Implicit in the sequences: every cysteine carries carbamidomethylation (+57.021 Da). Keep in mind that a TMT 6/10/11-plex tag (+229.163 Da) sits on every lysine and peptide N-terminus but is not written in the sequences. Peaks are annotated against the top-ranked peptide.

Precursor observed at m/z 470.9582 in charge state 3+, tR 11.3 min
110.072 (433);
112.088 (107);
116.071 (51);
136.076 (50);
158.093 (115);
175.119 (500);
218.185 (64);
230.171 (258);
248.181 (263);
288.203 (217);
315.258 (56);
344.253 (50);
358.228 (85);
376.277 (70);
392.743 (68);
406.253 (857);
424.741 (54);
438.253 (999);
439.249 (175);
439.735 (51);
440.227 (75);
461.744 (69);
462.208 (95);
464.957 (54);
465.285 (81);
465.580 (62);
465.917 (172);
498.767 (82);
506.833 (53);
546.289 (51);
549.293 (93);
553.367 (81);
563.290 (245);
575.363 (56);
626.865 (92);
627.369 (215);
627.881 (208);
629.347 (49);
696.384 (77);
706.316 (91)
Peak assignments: y1 175.119; y6 696.384; b1 358.228; b5 2+ 506.833; b6 2+ 575.363; y1-NH3 158.093; precursor-H2O 3+ 464.957; precursor-NH3 3+ 465.285; imm(H) 110.072; imm(R-NH3) 112.088; whole tag 230.171
Candidates, best first:
- QKPSIHSR | confident, 98%
Modified residues: only the fixed ones | Molecular formula: C56[13C]8H109N17[15N]2O16 | Error: +1.3 ppm | Bond coverage: 5 of 7 | Order taken from the database: P3-I5

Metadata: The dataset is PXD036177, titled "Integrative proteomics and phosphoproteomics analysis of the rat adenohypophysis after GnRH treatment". Species sampled: Rattus norvegicus. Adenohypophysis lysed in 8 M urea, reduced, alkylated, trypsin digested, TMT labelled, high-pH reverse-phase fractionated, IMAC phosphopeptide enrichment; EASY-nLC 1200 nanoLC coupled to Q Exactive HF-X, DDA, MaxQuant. Conditions of this sample: material: adenohypophysis; multiplexed conditions: negative control and GnRH (gonadorelin) treated. Proteins were digested with trypsin. The method of fragmentation was HCD.